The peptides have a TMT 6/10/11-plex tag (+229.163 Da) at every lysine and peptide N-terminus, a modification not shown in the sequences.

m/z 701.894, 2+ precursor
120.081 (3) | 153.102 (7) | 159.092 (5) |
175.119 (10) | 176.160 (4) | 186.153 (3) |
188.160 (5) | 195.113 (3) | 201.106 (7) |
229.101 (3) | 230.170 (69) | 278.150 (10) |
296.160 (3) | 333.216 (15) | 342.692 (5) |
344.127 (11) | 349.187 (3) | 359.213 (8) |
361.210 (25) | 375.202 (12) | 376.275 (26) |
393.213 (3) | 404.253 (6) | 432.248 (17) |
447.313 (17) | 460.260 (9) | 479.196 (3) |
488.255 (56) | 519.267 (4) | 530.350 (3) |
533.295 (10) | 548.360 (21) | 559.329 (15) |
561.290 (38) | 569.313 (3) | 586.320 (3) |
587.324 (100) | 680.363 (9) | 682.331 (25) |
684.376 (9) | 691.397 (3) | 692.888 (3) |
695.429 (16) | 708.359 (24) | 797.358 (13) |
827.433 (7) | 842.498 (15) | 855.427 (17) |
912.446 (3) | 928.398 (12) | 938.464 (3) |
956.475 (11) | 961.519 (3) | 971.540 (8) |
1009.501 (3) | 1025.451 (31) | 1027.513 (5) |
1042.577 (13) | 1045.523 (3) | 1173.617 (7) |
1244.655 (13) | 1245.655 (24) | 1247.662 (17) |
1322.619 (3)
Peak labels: 120.081 = imm. F, 230.170 = cleaved tag, 333.216 = a1, 361.210 = b1, 376.275 = y1, 404.253 = a2, 432.248 = b2, 447.313 = y2, 530.350 = y3-18, 533.295 = a3, 548.360 = y3, 561.290 = b3, 680.363 = a4, 692.888 = prec-18^2+, 695.429 = y4, 708.359 = b4, 827.433 = a5, 842.498 = y5, 855.427 = b5, 938.464 = b6-18, 956.475 = b6, 971.540 = y6, 1009.501 = b7-18, 1027.513 = b7, 1042.577 = y7
Sequence: MAEFFTAK, 0.99
Share of listed intensity explained: 46%; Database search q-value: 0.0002; Organism: Drosophila melanogaster; Measured neutral mass: 1401.773 Da; Order taken from the database: none

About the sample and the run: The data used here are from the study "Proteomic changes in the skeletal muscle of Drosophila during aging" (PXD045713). The analysed material came from Drosophila melanogaster. The sample: run type: fraction series; strain: w1118; material: thorax (skeletal muscle), male; mixed conditions: age 1 week and 8 weeks; fraction: 9. Peptides were generated by digestion with trypsin. Spectra from Orbitrap Fusion, fragmentation method HCD.